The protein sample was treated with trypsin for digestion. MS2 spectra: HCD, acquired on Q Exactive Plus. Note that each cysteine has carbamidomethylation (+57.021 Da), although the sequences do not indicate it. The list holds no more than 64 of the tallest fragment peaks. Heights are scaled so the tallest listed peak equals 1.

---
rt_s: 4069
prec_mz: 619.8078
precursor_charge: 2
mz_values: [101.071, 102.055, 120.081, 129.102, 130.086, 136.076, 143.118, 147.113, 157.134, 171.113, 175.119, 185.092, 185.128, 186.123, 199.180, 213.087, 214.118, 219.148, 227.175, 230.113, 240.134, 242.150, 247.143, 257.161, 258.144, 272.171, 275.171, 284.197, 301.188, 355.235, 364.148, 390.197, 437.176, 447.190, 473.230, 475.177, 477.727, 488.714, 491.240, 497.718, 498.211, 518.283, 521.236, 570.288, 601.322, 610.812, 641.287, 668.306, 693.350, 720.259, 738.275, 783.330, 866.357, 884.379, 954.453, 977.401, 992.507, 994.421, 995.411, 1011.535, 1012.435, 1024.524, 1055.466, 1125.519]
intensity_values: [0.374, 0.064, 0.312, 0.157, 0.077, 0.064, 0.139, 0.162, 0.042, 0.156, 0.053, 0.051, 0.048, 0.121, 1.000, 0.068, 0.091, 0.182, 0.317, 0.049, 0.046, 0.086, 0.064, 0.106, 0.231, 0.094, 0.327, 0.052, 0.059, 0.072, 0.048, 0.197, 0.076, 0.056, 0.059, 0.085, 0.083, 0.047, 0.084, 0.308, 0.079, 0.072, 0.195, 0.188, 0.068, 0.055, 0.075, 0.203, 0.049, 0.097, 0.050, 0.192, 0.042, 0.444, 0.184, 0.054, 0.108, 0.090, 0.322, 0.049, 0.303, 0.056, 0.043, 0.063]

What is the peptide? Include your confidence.
LLQTDFMDQK [0.99]

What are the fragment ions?
147.113 = y1, 275.171 = y2, 390.197 = y3, 521.236 = y4, 668.306 = y5, 783.330 = y6, 884.379 = y7, 1012.435 = y8, 1125.519 = y9, 227.175 = b2, 355.235 = b3, 129.102 = y1-H2O, 130.086 = y1-NH3, 257.161 = y2-H2O, 258.144 = y2-NH3, 994.421 = y8-H2O, 995.411 = y8-NH3, 497.718 = y8-H2O²⁺, 498.211 = y8-NH3²⁺, 199.180 = a2, 230.113 = int(QT), 242.150 = int(LQ), 364.148 = int(TDF), 101.071 = Imm-Q, 120.081 = Imm-F

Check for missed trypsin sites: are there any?
None.

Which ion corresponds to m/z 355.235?
What appears at m/z 355.235 is b3, namely the first 3 residues (LLQ), charge 1+.

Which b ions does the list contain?
b2 and b3.

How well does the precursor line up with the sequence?
The calculated value is m/z 619.8079, and the resulting error is -0.2 ppm.